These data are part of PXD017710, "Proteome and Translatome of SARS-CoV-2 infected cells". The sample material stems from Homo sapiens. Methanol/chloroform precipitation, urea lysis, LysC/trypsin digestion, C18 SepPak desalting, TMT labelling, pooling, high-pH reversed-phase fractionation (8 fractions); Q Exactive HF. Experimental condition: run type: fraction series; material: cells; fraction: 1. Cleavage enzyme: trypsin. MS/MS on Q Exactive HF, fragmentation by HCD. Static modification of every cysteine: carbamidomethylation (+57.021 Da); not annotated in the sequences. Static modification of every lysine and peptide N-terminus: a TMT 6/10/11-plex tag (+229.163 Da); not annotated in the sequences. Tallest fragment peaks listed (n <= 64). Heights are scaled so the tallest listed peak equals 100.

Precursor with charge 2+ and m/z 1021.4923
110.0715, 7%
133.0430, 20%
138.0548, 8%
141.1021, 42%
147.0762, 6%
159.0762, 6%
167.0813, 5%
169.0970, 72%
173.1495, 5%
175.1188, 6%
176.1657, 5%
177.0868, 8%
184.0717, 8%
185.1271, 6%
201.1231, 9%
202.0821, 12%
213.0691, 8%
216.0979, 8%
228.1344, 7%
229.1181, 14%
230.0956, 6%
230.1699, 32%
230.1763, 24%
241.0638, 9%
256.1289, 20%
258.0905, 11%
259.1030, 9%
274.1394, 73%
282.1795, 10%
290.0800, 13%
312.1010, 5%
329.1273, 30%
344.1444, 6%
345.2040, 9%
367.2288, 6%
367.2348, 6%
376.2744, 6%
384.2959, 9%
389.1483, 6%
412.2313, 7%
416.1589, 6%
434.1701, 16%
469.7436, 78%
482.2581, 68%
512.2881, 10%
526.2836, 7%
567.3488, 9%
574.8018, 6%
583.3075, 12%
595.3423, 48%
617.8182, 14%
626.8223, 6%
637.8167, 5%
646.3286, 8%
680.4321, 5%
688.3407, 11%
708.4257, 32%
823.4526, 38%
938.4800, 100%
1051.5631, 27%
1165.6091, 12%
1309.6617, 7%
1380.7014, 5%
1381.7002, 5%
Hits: {"HDIIDDINSGAVECPAS": "99%"}
Modifications: only the fixed ones | Chemical formula: C82[13C]4H137N22[15N]O32S | Calculated mass: 2040.9625 Da | Precursor mass error: +3.7 ppm | Share of listed intensity explained: 77% | Bond coverage: 14 of 16 | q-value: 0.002 | From protein: Large ribosomal subunit protein uL11 (RPL12, P30050) | Protein's organism: Homo sapiens | Precursor neutral mass: 2040.970 Da | Peptide ends: one end was not made by the enzyme | Residues the ladder does not order: V12-E13, A16-S17
Labelled peaks: 110.0715 is immonium H, 133.0430 is immonium C(cam), 141.1021 is int. PA-CO, 159.0762 is y(2)-H2O, 169.0970 is int. PA, 177.0868 is y(2), 184.0717 is int. NS-H2O, 201.1231 is int. DI-CO, 202.0821 is int. NS, 216.0979 is int. SGA, 228.1344 is int. IN, 229.1181 is int. DI, 230.0956 is int. CP-CO, 230.1699 is whole tag, 256.1289 is y(3)-H2O, 258.0905 is int. CP, 259.1030 is int. NSG, 274.1394 is y(3), 290.0800 is int. EC, 329.1273 is int. CPA, 344.1444 is int. IDD, 367.2288 is b(1), 389.1483 is int. VEC, 416.1589 is y(4)-H2O, 434.1701 is y(4), 482.2581 is b(2), 567.3488 is a(3), 583.3075 is b(8)++, 595.3423 is b(3), 617.8182 is b(9)-H2O++, 626.8223 is b(9)++, 646.3286 is b(10)-H2O++, 680.4321 is a(4), 708.4257 is b(4), 823.4526 is b(5), 938.4800 is b(6), 1051.5631 is b(7), 1165.6091 is b(8), 1309.6617 is b(10), 1380.7014 is b(11), 1381.7002 is b(11) iso1